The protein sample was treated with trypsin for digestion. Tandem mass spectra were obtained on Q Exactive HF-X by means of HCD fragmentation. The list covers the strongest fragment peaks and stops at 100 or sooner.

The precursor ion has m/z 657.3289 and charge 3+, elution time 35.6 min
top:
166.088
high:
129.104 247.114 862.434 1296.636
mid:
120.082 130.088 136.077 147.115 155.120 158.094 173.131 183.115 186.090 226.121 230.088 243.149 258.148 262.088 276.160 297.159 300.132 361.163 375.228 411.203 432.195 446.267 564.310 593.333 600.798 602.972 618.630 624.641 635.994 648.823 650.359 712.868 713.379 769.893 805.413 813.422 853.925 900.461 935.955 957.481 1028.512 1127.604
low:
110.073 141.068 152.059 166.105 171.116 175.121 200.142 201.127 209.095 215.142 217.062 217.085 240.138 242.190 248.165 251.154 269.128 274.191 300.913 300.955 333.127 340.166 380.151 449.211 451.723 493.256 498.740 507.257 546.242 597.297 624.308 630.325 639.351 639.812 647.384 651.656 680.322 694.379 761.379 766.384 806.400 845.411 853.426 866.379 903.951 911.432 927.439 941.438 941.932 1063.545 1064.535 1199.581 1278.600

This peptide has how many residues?
Residue count: 19.

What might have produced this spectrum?
VM[Oxidation]NANKPGNAGSYGFAVEK, probability 99%

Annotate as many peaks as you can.
ion	m/z
y1	147.115
y2	276.160
y3	375.228
y4	446.267
y5	593.333
y6	650.359
y7	813.422
y8	900.461
y9	957.481
y10	1028.512
y12	1199.581
y13	1296.636
y13^2	648.823
y14^2	712.868
y15^2	769.893
y16^2	805.413
y17^2	862.434
y18^2	935.955
y18^3	624.308
b2	247.114
b3	361.163
b4	432.195
b5	546.242
b10^2	507.257
y1-H2O	129.104
y1-NH3	130.088
y2-H2O	258.148
y13-H2O^2	639.812
y15-NH3^2	761.379
y17-H2O^2	853.426
y17-NH3^2	853.925
y18-CH4SO^2	903.951
y18-NH3^2	927.439
b2-CH4SO	183.115
b3-CH4SO	297.159
b10-NH3^2	498.740
b14-H2O^2	680.322
precursor-CH4SO^3	635.994
precursor-NH3^3	651.656
int(NA-CO)	158.094
int(AV)	171.116
int(NA)	186.090
int(NK)	243.149
int(M[Oxidation]N)	262.088
int(PGN)	269.128
int(NAN)	300.132
int(M[Oxidation]NA)	333.127
int(PGNA)	340.166
Imm-F	120.082
Imm-Y	136.077
y18^3 isotope	624.641